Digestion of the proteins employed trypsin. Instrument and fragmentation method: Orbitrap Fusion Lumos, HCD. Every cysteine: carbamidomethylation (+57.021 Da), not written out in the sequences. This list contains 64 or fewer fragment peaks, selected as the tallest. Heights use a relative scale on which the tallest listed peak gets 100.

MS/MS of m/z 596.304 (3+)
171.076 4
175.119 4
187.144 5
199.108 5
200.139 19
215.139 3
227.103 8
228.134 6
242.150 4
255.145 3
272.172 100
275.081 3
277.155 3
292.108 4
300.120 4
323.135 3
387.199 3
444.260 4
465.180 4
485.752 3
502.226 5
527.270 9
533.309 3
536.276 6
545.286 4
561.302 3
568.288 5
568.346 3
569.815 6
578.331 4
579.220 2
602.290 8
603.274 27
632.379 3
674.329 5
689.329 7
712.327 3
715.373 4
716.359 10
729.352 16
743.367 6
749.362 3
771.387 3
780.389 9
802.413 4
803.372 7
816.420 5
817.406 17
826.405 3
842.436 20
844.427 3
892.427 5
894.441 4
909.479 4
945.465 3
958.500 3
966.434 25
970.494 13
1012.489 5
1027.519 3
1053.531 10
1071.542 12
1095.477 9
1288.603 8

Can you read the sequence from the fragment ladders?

Precursor at m/z 596.304 and 3+, hence neutral mass 1785.890 Da.

y ladder, read from the C-terminal end, beginning with water plus a proton (19.018):
y1 175.119: +156.101 = R
y2 272.172: +97.053 = P
y3 387.199: +115.027 = D
y4 502.226: +115.027 = a gap consistent with D
y5 603.274: +101.048 = T
y6 716.359: +113.085 = L/I
y7 817.406: +101.047 = T
y8 945.465: +128.059 = Q
Final y -> MH+: 841.43 = unidentified residues

With a proton (1.007) as the starting point, the b ladder from the N-terminus reads:
b2 228.134: +227.127 = maybe A + R, or L/I + N, or Q + V; order not shown
b ion 729.352: +501.218 = unidentified residues
b ion 842.436: +113.084 = L/I
b ion 970.494: +128.058 = Q
b ion 1071.542: +101.048 = T

These singly charged ions give only part of the sequence: (227.127 Da)(501.218 Da)LQTLT(115.027 Da)DPR. L = Leu or Ile.

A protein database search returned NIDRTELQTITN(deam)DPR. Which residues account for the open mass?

NI weighs 227.127, for the gap of 227.127.
DRTE weighs 501.218, for the gap of 501.218.
N(deam) weighs 115.027, for the gap of 115.027.
Total: 1785.886 Da calculated, 1785.890 Da from the precursor.

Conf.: very strong, 99%
Peak assignments:
mz,ion
175.119,y1
187.144,int. TI-CO
200.139,a2
215.139,int. TI
228.134,b2
242.150,int. LQ
255.145,y2-NH3
272.172,y2
387.199,y3
485.752,b8 2+
502.226,y4
527.270,b9-H2O 2+
536.276,b9 2+
603.274,y5
712.327,b6-NH3
716.359,y6
729.352,b6
749.362,b13-H2O 2+
771.387,y13-H2O 2+
780.389,y13 2+
817.406,y7
842.436,b7
945.465,y8
970.494,b8
1053.531,b9-H2O
1071.542,b9